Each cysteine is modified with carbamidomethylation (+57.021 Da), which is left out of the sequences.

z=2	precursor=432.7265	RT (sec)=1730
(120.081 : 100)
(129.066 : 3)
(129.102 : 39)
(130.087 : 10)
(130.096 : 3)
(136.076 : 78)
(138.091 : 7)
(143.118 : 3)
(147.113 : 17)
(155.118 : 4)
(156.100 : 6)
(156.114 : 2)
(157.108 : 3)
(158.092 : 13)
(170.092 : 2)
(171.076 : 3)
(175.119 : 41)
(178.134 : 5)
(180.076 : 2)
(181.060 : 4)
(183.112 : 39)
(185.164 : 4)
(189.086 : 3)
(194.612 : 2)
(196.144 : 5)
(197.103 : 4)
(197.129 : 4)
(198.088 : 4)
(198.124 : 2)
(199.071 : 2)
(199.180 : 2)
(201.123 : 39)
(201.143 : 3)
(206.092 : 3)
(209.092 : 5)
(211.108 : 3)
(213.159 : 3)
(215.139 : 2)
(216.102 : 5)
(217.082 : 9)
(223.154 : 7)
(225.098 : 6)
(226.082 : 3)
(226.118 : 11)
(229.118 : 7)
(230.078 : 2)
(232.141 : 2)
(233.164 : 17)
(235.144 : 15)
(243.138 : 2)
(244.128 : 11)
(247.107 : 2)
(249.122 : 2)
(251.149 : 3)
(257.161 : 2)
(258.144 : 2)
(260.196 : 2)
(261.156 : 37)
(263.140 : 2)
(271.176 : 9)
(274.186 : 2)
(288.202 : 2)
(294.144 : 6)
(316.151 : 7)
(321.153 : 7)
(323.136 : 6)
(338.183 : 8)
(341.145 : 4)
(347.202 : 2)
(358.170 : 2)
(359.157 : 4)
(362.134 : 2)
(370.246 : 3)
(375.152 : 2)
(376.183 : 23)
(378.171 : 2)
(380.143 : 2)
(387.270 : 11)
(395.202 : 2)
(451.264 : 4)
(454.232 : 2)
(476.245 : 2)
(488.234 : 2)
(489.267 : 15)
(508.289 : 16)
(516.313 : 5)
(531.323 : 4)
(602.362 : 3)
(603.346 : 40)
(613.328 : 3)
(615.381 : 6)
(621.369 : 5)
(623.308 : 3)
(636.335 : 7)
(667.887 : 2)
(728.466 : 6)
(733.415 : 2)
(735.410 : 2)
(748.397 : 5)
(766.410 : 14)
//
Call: EVFLDNK, probability 99%
Modifications: none; Formula: C39H61N9O13; Calculated monoisotopic mass: 863.4389 Da; Share of listed intensity explained: 36%; Bond coverage: 5 of 6; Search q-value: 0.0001; From protein: RNA polymerase-associated protein RapA (rapA, B4F2H6); Protein positions: 98-104; Organism: Proteus mirabilis; Neutral mass: 863.438 Da; Order not fixed by the main ion series: E1-V2
Fragment assignments:
imm F 120.081
y1-H2O 129.102
y1-NH3 130.087
y1 147.113
a2 201.123
b2-H2O 211.108
b2 229.118
y2-NH3 244.128
y2 261.156
y3-H2O 358.170
y3-NH3 359.157
b3 376.183
b4 489.267
y5 636.335
Likely also present: VYSEVLR/2 at m/z 433.24, with y1 175.119, b2 263.140, y2 288.202, y3 387.270, y4 516.313, y5 603.346, y6 766.410

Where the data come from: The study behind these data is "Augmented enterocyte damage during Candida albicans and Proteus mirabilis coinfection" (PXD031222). Species listed for the study: Candida albicans and Proteus mirabilis HI4320. Conditions of this sample: strain: HI4320; medium: KBM cell culture medium; treatment: none (unconditioned medium); time: 5 h. Protease used: trypsin. Recorded on Q Exactive HF.